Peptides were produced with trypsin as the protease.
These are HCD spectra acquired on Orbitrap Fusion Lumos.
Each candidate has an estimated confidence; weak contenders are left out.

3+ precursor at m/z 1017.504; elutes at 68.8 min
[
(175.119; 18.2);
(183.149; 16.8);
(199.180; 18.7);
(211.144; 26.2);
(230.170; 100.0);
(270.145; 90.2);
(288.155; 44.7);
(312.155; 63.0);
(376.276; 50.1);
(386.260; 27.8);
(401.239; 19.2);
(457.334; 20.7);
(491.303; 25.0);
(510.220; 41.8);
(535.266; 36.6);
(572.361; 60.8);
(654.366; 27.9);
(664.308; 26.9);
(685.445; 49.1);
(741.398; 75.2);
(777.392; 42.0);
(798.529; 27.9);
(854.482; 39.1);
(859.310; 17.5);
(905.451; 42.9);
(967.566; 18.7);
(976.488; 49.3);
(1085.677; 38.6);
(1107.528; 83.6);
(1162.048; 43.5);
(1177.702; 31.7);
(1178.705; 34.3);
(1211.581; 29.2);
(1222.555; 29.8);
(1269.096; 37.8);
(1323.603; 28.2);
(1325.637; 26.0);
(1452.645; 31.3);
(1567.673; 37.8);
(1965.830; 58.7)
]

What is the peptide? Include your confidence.
SSILLDVK(+229.16)PWDDETDMAQLETC(+57.02)VR
Confidence: almost certain

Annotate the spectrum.
230.170 (intact tag), 270.145 (b3-H2O), 1107.528 (y9), 572.361 (DVK(+229.16) internal), 1965.830 (y16), 976.488 (y8), 685.445 (LDVK(+229.16) internal), 288.155 (b3), 1162.048 (y17^2), 905.451 (y7), 777.392 (y6), 1085.677 (b8), 1269.096 (y19^2), 1567.673 (y13), 535.266 (y4), 1452.645 (y12), 1222.555 (y10), 1211.581 (y18^2), 1323.603 (y11), 664.308 (y5), 1325.637 (y20^2), 457.334 (VK(+229.16) internal), 401.239 (b4), 175.119 (y1)

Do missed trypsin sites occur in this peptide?
No missed sites.

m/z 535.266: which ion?
Peak m/z 535.266 -> y4: the last 4 residues (TCVR), charge 1+.

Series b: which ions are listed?
b3, b4 and b8.